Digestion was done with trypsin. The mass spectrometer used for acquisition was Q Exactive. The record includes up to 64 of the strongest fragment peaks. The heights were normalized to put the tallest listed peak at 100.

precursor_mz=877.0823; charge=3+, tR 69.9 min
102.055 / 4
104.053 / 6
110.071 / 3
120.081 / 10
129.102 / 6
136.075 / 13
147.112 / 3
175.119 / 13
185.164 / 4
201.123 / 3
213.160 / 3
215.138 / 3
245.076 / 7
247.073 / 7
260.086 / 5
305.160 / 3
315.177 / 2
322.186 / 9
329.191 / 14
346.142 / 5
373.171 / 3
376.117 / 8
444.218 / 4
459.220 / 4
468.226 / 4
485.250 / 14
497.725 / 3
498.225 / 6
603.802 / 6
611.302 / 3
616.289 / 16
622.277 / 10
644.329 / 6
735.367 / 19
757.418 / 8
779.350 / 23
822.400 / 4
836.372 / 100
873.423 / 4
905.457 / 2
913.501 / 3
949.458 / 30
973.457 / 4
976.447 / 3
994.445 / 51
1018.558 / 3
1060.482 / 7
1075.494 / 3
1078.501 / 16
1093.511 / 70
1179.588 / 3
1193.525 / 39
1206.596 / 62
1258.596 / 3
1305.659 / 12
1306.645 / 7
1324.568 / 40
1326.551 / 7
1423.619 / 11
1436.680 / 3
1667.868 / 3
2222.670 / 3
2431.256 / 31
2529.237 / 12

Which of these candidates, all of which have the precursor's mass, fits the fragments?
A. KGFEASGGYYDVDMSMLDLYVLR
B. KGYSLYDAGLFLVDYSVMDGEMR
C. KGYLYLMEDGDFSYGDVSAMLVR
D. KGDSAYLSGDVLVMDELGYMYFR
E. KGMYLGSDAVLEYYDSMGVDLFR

The answer is D.

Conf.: 0.99
Assignments: y6+ at 836.37, b11+ at 1093.51, b12+ at 1206.60, b10+ at 994.45, y10+ at 1324.57, y9+ at 1193.53, y7+ at 949.46, y5+ at 779.35, b7+ at 735.37, y4+ at 616.29, y8+ at 1078.50, y3+ at 485.25, y1+ at 175.12, imm(Y) at 136.08, b13+ at 1305.66, y11+ at 1423.62, b6+ at 622.28, imm(F) at 120.08, y2+ at 322.19, int(MDE) at 376.12, int(MD) at 247.07, y8-H2O+ at 1060.48, int(DE) at 245.08, imm(M) at 104.05, b12++ at 603.80, b13-H2O++ at 644.33, int(GDS) at 260.09, int(VMD) at 346.14, b5+ at 459.22, imm(E) at 102.06, int(VL-CO) at 185.16, y3-NH3+ at 468.23, b8+ at 822.40, int(LSGD) at 373.17, int(LS) at 201.12, y2-NH3+ at 305.16, int(VL) at 213.16, b10++ at 497.73, b11-H2O+ at 1075.49